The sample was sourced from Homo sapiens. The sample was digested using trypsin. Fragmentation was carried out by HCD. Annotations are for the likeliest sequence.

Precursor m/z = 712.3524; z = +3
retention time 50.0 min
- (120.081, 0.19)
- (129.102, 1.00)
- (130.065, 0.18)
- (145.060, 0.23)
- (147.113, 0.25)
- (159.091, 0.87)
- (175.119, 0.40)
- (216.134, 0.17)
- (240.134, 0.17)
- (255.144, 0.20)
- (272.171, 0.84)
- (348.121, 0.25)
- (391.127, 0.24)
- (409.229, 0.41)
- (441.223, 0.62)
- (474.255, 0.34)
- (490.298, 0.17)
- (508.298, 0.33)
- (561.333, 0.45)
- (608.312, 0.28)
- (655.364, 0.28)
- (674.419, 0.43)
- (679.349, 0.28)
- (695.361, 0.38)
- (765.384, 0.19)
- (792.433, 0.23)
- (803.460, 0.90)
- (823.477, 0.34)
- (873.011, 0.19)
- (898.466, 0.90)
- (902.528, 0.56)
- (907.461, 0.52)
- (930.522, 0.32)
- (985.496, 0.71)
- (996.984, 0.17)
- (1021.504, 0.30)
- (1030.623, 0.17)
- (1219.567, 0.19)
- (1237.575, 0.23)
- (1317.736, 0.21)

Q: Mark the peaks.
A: 120.081 (F immonium), 159.091 (W immonium), 175.119 (y1), 240.134 (b2), 255.144 (y2-17), 272.171 (y2), 409.229 (y3), 441.223 (y7-17^2), 508.298 (y4), 608.312 (b5), 655.364 (y5), 679.349 (b6), 695.361 (y6-17), 792.433 (b7), 898.466 (y7), 907.461 (b8), 985.496 (y8), 996.984 (y17^2), 1021.504 (b9), 1219.567 (b11-18), 1237.575 (b11)

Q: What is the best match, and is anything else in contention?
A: [+43.0058]-VPRPDALDNESWGFVHPR
Match confidence: very high, 99%
Close rivals: n/a

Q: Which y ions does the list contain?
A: y1, y2, y3, y4, y5, y7, y8 and y17.